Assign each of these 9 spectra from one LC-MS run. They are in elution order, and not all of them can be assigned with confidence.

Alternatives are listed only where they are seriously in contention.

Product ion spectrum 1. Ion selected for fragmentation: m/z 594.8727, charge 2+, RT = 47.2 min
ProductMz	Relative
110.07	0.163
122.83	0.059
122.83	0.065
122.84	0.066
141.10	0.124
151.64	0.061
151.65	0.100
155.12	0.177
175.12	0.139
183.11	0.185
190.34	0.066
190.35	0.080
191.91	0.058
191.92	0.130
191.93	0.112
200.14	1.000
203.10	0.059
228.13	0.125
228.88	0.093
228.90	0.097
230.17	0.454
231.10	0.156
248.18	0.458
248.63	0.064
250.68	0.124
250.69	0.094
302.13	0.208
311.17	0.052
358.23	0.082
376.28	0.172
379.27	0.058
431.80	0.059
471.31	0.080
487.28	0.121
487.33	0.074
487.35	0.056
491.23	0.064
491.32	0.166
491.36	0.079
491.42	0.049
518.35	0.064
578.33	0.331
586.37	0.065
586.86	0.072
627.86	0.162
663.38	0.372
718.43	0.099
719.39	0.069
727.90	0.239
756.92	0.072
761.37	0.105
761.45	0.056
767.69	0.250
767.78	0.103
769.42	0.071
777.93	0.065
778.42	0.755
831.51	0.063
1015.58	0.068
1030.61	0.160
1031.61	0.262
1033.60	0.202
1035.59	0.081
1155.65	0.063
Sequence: [TMT6plex]-QIAEAAK[TMT6plex]
Estimated probability: 65%
Runners-up: [TMT6plex]-QIGEGVK[TMT6plex] [25%]
Different peptides fit this precursor.
Measured neutral mass: 1187.731 Da
Identified fragments (top candidate): 230.17 intact tag, 358.23 b1, 376.28 y1, 471.31 b2, 518.35 y3, 718.43 y5, 831.51 y6

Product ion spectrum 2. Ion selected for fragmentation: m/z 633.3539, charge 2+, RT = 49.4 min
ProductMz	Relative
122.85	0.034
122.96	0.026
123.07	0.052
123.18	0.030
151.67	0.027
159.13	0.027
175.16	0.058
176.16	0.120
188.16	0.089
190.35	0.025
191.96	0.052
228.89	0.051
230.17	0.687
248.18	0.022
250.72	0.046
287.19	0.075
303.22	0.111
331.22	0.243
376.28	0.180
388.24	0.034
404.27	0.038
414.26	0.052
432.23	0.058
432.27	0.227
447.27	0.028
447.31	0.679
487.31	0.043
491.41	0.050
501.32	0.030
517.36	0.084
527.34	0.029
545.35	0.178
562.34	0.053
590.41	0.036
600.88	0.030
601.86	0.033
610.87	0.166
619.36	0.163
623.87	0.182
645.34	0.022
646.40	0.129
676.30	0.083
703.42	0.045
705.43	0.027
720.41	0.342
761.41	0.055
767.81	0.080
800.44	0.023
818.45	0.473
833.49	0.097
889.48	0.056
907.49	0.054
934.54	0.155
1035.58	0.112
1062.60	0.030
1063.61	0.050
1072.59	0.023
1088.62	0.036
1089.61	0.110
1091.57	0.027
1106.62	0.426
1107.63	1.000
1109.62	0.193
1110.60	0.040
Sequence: [TMT6plex]-SDEDLTK[TMT6plex]
Estimated probability: 90%
Precursor error: +1.3 ppm
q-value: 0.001
Measured neutral mass: 1264.693 Da
Order not fixed by the main ion series: S1-D2, L5-T6
Identified fragments: 230.17 intact tag, 376.28 y1, 432.23 b2, 590.41 y3, 676.30 b4, 705.43 y4
Likely interfering peptide: [TMT6plex]-TTITGDAK[TMT6plex] (2+), giving 432.27 b2, 447.31 y2, 545.35 b3, 562.34 y3, 619.36 y4, 646.40 b4, 703.42 b5, 720.41 y5, 818.45 b6, 833.49 y6, 889.48 b7, 934.54 y7

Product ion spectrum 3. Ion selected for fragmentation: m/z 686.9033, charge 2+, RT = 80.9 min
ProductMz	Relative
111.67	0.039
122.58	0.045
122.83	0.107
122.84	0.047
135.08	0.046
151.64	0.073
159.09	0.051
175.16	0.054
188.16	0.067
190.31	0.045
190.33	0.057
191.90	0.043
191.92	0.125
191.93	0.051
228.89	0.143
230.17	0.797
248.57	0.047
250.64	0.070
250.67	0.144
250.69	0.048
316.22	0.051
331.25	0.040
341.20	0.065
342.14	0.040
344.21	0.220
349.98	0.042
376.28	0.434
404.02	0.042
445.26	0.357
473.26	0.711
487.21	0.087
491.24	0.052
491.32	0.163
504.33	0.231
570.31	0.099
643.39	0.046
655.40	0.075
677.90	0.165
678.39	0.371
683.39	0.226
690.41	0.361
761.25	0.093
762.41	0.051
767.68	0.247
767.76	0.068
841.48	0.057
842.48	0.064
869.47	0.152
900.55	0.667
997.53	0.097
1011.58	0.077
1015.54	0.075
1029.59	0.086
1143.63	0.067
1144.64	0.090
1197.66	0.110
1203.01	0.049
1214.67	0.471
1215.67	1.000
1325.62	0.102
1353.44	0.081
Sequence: [TMT6plex]-NEPIWQK[TMT6plex]
Estimated probability: 99%
Precursor error: +0.3 ppm
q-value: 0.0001
Measured neutral mass: 1371.792 Da
Order not fixed by the main ion series: none
Identified fragments: 159.09 immonium W, 230.17 intact tag, 316.22 a1, 344.21 b1, 376.28 y1, 445.26 a2, 473.26 b2, 504.33 y2, 570.31 b3, 655.40 a4, 677.90 p-H2O++, 678.39 p-NH3++, 683.39 b4, 690.41 y3, 841.48 a5, 869.47 b5, 900.55 y5, 997.53 b6, 1011.58 y6-H2O, 1029.59 y6

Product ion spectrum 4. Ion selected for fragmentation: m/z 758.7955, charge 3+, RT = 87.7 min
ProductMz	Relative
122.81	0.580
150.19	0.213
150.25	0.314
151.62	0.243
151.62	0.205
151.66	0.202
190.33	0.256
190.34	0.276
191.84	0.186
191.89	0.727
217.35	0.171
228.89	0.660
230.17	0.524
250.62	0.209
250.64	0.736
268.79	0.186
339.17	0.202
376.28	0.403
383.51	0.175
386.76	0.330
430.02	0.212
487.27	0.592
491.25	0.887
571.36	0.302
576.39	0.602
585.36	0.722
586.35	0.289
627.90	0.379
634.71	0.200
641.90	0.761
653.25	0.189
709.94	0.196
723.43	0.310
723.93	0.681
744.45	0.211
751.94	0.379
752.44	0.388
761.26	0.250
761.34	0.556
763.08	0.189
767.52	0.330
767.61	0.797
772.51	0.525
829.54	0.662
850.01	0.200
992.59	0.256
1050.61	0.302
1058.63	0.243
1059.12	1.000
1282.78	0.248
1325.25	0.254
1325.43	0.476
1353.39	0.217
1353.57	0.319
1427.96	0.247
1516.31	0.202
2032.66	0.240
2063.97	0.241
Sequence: [TMT6plex]-QGK[TMT6plex]PATQLYGPVTVK[TMT6plex]
Estimated probability: 99%
Precursor error: -3.0 ppm
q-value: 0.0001
Measured neutral mass: 2273.365 Da
Order not fixed by the main ion series: Q1-K3, P4-Q7, P11-V12, T13-V14
Identified fragments: 230.17 intact tag, 376.28 y1, 386.76 b3++, 576.39 y3, 585.36 b7++, 641.90 b8++, 723.43 b9++, 751.94 b10++, 752.44 b10++ iso1, 772.51 b3, 829.54 y6, 850.01 b12++, 992.59 y7, 1282.78 b8

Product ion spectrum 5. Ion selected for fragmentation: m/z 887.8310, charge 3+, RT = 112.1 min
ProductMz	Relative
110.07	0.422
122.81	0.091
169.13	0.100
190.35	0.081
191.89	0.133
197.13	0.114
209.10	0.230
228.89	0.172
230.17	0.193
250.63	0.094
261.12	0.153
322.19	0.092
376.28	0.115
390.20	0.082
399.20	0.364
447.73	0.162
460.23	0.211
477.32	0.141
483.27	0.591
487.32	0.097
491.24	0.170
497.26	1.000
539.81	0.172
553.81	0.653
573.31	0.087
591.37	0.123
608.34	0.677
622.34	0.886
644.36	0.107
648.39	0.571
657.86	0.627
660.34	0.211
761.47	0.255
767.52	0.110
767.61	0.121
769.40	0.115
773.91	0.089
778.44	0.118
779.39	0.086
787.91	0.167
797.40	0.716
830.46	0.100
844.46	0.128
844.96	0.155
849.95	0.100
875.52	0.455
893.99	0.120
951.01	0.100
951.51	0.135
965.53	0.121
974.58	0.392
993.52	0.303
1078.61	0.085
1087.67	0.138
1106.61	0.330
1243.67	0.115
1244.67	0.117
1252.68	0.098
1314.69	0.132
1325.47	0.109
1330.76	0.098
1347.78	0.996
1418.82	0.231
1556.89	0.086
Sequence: [TMT6plex]-DDISHPVIHAPYIVNLGNTK[TMT6plex]
Estimated probability: 99%
Precursor error: +0.7 ppm
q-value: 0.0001
Measured neutral mass: 2660.471 Da
Order not fixed by the main ion series: D1-D2, P11-Y12
Identified fragments: 110.07 immonium H, 169.13 internal-PV-CO, 197.13 internal-PV, 209.10 internal-HA, 230.17 intact tag, 261.12 internal-PY, 322.19 internal-IHA, 376.28 y1, 390.20 b5-H2O++, 399.20 b5++, 447.73 b6++, 460.23 b2, 477.32 y2, 497.26 b7++, 553.81 b8++, 573.31 b3, 591.37 y3, 622.34 b9++, 648.39 y4, 657.86 b10++, 660.34 b4, 761.47 y5, 769.40 a5, 778.44 y12++, 779.39 b5-H2O, 787.91 b12++, 797.40 b5, 844.46 b13++, 844.96 b13++ iso1, 875.52 y6, 893.99 b14++, 951.01 b15++, 951.51 b15++ iso1, 965.53 a7, 974.58 y7, 993.52 b7, 1078.61 a8, 1087.67 y8, 1106.61 b8, 1243.67 b9, 1244.67 b9 iso1, 1314.69 b10, 1330.76 y10-NH3, 1347.78 y10, 1418.82 y11

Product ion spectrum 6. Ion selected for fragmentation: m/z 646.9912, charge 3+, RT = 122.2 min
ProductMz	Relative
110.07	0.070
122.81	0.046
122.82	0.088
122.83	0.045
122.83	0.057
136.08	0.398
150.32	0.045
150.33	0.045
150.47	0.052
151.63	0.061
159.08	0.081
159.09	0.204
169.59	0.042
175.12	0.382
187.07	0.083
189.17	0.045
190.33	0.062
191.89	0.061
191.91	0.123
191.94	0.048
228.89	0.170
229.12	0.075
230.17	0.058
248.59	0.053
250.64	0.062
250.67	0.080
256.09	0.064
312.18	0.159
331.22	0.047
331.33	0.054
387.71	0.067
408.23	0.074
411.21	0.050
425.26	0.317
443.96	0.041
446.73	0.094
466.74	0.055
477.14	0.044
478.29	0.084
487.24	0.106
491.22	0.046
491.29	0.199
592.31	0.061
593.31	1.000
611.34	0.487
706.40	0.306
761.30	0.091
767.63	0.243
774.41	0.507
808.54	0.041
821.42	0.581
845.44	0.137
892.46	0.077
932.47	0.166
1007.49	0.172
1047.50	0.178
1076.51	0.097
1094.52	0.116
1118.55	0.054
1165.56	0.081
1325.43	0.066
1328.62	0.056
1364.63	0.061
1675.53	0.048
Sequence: [TMT6plex]-TFDIDADSAYWLHR
Estimated probability: 99%
Precursor error: +2.2 ppm
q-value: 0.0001
Measured neutral mass: 1937.952 Da
Order not fixed by the main ion series: none
Identified fragments: 110.07 immonium H, 136.08 immonium Y, 159.08 internal-SA, 159.09 immonium W, 175.12 y1, 187.07 internal-DA, 229.12 internal-DI, 230.17 intact tag, 312.18 y2, 331.22 b1, 387.71 y5++, 408.23 y3-NH3, 425.26 y3, 466.74 y7++, 478.29 b2, 491.22 internal-FDID, 593.31 b3, 611.34 y4, 706.40 b4, 774.41 y5, 821.42 b5, 845.44 y6, 892.46 b6, 932.47 y7, 1007.49 b7, 1047.50 y8, 1076.51 b8-H2O, 1094.52 b8, 1118.55 y9, 1165.56 b9, 1328.62 b10

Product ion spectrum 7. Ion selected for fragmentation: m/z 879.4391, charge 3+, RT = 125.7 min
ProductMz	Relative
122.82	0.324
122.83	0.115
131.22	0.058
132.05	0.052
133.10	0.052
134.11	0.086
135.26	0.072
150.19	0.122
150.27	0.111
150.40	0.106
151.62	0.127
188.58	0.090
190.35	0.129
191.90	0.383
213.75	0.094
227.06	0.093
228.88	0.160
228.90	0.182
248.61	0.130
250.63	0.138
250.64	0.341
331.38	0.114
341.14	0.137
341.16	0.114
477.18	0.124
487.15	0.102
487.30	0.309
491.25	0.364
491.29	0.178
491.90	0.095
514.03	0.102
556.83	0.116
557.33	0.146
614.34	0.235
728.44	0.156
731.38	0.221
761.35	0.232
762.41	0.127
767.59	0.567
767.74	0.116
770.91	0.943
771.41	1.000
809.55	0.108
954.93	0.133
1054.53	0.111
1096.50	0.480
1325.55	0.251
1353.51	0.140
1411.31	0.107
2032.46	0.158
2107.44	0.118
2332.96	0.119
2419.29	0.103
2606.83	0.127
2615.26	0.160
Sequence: [TMT6plex]-DASLDSYDPTDDRLDALLAANR
Estimated probability: 60%
Measured neutral mass: 2635.295 Da
Identified fragments: 556.83 y10++, 557.33 y10++ iso1, 614.34 y11++, 728.44 y7, 731.38 b5, 770.91 y14++, 771.41 y14++ iso1, 954.93 b15++, 1096.50 b8

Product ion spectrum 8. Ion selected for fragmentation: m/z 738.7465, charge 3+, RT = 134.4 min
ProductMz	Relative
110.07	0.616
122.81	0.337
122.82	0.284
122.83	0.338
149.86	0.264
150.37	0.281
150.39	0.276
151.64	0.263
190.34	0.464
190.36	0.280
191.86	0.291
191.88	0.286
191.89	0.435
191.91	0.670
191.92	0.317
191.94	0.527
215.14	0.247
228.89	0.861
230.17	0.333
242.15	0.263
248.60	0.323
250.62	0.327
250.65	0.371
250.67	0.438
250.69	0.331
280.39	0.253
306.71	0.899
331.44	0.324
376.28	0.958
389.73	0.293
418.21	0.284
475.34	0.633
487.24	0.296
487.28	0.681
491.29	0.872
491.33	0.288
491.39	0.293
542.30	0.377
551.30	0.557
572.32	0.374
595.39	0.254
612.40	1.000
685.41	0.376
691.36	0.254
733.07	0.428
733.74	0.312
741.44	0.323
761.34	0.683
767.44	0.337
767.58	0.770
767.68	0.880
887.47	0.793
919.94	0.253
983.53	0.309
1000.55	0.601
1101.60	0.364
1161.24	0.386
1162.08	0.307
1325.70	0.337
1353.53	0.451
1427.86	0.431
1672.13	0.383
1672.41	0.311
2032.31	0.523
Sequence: [TMT6plex]-NIDISDLTLQMEHVK[TMT6plex]
Estimated probability: 99%
Precursor error: +2.0 ppm
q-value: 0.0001
Measured neutral mass: 2213.218 Da
Order not fixed by the main ion series: N1-D3, S5-D6, L9-M11
Identified fragments: 110.07 immonium H, 230.17 intact tag, 306.71 y3++, 376.28 y1, 475.34 y2, 572.32 b3, 612.40 y3, 685.41 b4, 733.07 p-NH3+++, 741.44 y4, 887.47 b6, 983.53 b7-NH3, 1000.55 b7, 1101.60 b8

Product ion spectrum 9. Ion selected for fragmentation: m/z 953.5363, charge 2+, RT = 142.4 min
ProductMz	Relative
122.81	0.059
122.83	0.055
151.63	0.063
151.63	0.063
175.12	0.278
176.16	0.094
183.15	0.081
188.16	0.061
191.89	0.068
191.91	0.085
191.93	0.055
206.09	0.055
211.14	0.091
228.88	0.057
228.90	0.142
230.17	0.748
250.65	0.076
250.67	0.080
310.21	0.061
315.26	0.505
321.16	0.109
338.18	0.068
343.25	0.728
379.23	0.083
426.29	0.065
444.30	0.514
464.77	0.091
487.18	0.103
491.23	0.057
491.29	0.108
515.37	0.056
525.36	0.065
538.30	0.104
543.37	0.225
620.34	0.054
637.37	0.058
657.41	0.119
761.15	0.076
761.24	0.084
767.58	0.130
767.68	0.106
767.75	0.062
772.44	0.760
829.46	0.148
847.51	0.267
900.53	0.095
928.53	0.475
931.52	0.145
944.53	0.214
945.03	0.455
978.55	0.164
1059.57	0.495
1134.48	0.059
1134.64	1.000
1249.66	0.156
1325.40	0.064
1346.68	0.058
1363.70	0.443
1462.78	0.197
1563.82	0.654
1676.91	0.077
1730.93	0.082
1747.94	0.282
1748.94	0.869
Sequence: [TMT6plex]-ITVNDGVMPIVSLYR
Estimated probability: 99%
Precursor error: -0.8 ppm
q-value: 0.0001
Measured neutral mass: 1905.058 Da
Order not fixed by the main ion series: P9-I10, S12-L13
Identified fragments: 175.12 y1, 183.15 internal-PI-CO, 211.14 internal-PI, 230.17 intact tag, 310.21 internal-PIV, 315.26 a1, 321.16 y2-NH3, 338.18 y2, 343.25 b1, 426.29 b2-H2O, 444.30 b2, 515.37 a3, 525.36 b3-H2O, 538.30 y4, 543.37 b3, 620.34 y5-NH3, 637.37 y5, 657.41 b4, 772.44 b5, 829.46 b6, 847.51 y7, 900.53 a7, 928.53 b7, 944.53 p-H2O++, 945.03 p-NH3++, 978.55 y8, 1059.57 b8, 1134.64 y10, 1249.66 y11, 1346.68 y12-NH3, 1363.70 y12, 1462.78 y13, 1563.82 y14

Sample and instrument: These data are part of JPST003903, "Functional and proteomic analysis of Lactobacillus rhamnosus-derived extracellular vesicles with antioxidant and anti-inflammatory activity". Sample species: Lacticaseibacillus rhamnosus. The sample: strain: BS-Pro-8 (KCTC 15876BP); material: bacterial vesicles (extracellular vesicles and cell-derived vesicles, pooled); method: TMT 6-plex, nano-LC C18, Orbitrap Exploris 480; tmt channels: extracellular vesicles and cell-derived vesicles. Digestion protease: trypsin. Frag. method: HCD.